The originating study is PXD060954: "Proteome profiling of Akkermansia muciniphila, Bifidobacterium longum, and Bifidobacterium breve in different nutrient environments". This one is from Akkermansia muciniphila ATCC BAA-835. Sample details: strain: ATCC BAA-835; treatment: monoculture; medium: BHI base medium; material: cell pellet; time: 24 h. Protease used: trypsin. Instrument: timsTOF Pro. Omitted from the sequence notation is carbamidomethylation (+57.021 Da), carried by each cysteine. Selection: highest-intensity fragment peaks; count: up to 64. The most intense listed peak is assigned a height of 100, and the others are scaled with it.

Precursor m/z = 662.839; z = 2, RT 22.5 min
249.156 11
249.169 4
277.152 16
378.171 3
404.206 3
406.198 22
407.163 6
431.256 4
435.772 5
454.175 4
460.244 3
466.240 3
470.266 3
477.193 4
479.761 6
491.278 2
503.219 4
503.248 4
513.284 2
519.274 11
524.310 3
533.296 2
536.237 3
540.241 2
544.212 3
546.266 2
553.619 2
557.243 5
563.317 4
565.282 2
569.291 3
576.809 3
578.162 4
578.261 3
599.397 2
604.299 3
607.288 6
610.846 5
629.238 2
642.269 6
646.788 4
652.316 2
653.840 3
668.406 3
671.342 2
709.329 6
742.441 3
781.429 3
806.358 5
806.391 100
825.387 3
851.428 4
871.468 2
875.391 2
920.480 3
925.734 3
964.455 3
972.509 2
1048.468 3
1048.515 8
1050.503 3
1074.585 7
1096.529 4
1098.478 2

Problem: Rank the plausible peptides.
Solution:
  YLEIPGSGFWR, probability 99%

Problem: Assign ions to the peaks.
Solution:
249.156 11 a2
249.169 4 n/a
277.152 16 b2
378.171 3 n/a
404.206 3 n/a
406.198 22 b3
407.163 6 n/a
431.256 4 n/a
435.772 5 n/a
454.175 4 n/a
460.244 3 y8++
466.240 3 n/a
470.266 3 n/a
477.193 4 n/a
479.761 6 n/a
491.278 2 n/a
503.219 4 n/a
503.248 4 n/a
513.284 2 n/a
519.274 11 b4
524.310 3 n/a
533.296 2 n/a
536.237 3 n/a
540.241 2 n/a
544.212 3 n/a
546.266 2 n/a
553.619 2 n/a
557.243 5 n/a
563.317 4 n/a
565.282 2 y4
569.291 3 n/a
576.809 3 n/a
578.162 4 n/a
578.261 3 n/a
599.397 2 n/a
604.299 3 n/a
607.288 6 n/a
610.846 5 n/a
629.238 2 n/a
642.269 6 n/a
646.788 4 n/a
652.316 2 y5
653.840 3 parent-H2O++
668.406 3 n/a
671.342 2 n/a
709.329 6 y6
742.441 3 n/a
781.429 3 n/a
806.358 5 n/a
806.391 100 y7
825.387 3 n/a
851.428 4 n/a
871.468 2 n/a
875.391 2 n/a
920.480 3 n/a
925.734 3 n/a
964.455 3 b9
972.509 2 n/a
1048.468 3 n/a
1048.515 8 y9
1050.503 3 n/a
1074.585 7 n/a
1096.529 4 n/a
1098.478 2 n/a